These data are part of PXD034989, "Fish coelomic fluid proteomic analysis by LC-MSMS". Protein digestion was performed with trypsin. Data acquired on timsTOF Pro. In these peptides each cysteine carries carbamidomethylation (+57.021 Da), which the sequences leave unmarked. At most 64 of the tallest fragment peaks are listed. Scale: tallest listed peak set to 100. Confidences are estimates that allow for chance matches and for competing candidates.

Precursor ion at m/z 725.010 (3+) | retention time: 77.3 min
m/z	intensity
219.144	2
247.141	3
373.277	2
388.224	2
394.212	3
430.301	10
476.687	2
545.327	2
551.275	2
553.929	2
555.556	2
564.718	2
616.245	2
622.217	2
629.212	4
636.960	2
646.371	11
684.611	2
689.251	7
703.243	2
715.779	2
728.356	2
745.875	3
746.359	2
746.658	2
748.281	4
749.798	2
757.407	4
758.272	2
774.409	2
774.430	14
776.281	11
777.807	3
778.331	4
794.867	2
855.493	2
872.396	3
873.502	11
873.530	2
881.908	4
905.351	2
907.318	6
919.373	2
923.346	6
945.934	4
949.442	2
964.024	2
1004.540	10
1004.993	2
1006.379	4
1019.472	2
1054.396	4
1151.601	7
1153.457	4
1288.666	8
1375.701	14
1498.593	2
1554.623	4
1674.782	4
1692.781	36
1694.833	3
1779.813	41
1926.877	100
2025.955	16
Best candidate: FVFSSDDSHFMVQTDGILK (99%)
Molecular formula: C98H145N23O31S; Calculated monoisotopic mass: 2172.0198 Da; Share of listed intensity explained: 71%; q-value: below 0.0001
Annotated peaks:
ion	m/z
b2	247.141
y3	373.277
b3	394.212
y4	430.301
y5	545.327
y6	646.371
y13++	745.875
y7-NH3	757.407
y7	774.430
y14-NH3++	794.867
y8-H2O	855.493
y8	873.502
y16-NH3++	881.908
y9	1004.540
y10	1151.601
y11	1288.666
y12	1375.701
y15-H2O	1674.782
y15	1692.781
y16	1779.813
y17	1926.877
y18	2025.955